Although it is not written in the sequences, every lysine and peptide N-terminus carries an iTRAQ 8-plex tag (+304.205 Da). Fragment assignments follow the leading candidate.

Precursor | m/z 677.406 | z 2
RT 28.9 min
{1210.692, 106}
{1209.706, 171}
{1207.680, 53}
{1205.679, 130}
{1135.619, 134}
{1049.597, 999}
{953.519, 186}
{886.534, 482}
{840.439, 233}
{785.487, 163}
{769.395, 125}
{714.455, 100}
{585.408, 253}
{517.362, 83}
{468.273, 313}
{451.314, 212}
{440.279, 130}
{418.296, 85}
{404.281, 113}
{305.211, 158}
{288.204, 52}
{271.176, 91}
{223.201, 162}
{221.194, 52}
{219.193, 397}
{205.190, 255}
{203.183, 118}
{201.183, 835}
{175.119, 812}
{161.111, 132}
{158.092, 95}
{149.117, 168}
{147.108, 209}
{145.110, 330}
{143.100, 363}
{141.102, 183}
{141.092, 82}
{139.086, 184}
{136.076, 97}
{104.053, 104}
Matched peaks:
m/z 175.12: y1
m/z 288.20: y2
m/z 585.41: y5
m/z 714.46: y6
m/z 785.49: y7
m/z 886.53: y8
m/z 468.27: b1
m/z 769.40: b4
m/z 840.44: b5
m/z 953.52: b6
m/z 158.09: y1-NH3
m/z 271.18: y2-NH3
m/z 440.28: a1
m/z 136.08: Imm-Y
m/z 305.21: cleaved tag
Peptide matches:
* YTAEALLLR, probability 99%
Theoretical neutral mass: 1352.7971 Da | Explained intensity: 37% | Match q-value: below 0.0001 | Protein: Mitochondrial import receptor subunit TOM70 (A0A3Q1EBJ6) | Taxon: Acanthochromis polyacanthus | Neutral mass: 1352.797 Da

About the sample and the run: The sample originates from Acanthochromis polyacanthus. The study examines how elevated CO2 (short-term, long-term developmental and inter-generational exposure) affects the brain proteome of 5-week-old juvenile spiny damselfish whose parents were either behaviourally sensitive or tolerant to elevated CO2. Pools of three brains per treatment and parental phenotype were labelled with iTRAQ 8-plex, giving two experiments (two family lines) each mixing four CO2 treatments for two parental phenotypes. Experimental condition: material: whole brain; time: juvenile, 5 weeks old; extract: protein, tryptic peptides, SCX fractionated; mixed channels: control and elevated CO2 (short-term, long-term, inter-generational) for sensitive and tolerant parental phenotypes. Proteins were cut into peptides with trypsin. Instrument used: Q Exactive HF.